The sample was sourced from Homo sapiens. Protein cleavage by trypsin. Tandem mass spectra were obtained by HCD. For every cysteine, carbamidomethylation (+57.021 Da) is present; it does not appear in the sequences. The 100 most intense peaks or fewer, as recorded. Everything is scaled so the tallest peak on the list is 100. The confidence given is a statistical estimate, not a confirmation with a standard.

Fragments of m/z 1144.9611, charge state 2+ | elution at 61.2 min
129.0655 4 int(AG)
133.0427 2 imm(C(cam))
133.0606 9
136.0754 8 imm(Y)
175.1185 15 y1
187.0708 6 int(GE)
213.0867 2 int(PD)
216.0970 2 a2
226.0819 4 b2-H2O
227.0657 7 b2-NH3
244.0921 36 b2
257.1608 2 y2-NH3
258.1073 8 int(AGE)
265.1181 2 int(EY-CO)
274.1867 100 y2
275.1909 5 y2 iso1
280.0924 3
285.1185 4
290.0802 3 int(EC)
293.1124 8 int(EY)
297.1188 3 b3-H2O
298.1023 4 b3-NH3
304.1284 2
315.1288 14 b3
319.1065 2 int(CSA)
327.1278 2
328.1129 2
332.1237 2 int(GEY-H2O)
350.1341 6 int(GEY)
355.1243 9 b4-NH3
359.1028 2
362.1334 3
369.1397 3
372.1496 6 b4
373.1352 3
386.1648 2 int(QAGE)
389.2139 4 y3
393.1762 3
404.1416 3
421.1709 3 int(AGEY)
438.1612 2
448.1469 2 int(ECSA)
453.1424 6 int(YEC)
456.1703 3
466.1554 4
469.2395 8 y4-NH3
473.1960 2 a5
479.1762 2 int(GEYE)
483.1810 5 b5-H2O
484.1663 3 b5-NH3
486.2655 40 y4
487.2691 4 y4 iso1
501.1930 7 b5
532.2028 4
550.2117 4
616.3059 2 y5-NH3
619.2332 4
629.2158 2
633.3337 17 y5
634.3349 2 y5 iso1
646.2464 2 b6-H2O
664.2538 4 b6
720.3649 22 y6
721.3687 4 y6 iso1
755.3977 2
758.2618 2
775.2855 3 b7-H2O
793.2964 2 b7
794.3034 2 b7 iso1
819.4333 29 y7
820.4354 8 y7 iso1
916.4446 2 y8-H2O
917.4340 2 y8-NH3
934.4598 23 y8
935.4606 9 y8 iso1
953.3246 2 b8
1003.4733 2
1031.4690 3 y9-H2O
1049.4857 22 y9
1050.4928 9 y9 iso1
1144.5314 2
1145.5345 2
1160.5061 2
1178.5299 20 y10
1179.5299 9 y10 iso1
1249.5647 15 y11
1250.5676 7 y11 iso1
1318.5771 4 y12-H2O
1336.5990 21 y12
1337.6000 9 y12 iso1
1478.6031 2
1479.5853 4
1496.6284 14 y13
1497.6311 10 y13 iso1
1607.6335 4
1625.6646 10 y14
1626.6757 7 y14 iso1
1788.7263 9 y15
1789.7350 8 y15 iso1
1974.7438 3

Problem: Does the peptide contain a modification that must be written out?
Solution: Yes, it has deamidation on N12.

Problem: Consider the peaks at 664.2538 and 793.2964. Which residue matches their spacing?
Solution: The gap amounts to 129.0426; the matching residue is glutamate (E) at residue mass 129.0426.

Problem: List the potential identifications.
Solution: DQAGEYECSAEN[Deamidated]DVSFPDVR - 0.90